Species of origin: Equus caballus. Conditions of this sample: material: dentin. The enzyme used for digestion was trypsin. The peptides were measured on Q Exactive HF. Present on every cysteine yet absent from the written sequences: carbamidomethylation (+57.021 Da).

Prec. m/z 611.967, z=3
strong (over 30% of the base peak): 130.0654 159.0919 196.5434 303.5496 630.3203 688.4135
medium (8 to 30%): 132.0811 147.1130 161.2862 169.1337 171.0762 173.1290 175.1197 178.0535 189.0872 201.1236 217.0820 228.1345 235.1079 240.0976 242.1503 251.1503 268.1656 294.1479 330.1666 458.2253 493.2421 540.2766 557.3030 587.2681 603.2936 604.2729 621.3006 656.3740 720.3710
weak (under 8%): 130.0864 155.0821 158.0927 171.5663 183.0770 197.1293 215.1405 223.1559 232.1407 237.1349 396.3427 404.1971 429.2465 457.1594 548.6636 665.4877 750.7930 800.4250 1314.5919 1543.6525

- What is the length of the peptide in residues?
  Its length is 15 residues.

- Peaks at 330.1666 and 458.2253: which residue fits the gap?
  A residue mass of 128.0586, that of glutamine (Q), matches the observed gap of 128.0587.

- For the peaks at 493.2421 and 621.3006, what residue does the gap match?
  gap=128.0585; residue=glutamine (Q); residue mass=128.0586

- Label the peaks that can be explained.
  159.0919 imm(W)
217.0820 b2
656.3740 y6-CH4SO
147.1130 y1
294.1479 y2
330.1666 b3
493.2421 y4
587.2681 b5
720.3710 y6
604.2729 y5-NH3
458.2253 b4
557.3030 y5-CH4SO
621.3006 y5
189.0872 a2
404.1971 y3-H2O
429.2465 y4-CH4SO
130.0864 y1-NH3

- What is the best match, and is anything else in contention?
  TDLQEINNWVQAQM(ox)K (99%)

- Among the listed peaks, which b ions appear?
  b2, b3, b4 and b5.

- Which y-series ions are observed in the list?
  y1, y2, y4, y5 and y6.

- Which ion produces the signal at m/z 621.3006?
  Assignment for m/z 621.3006: y5, i.e. the last 5 residues (QAQMK), charge 1+.

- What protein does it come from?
  Serpin family F member 1 (SERPINF1, A0A9L0TIY3), residues 184 to 198 (not unique: other genes encoding it, 1).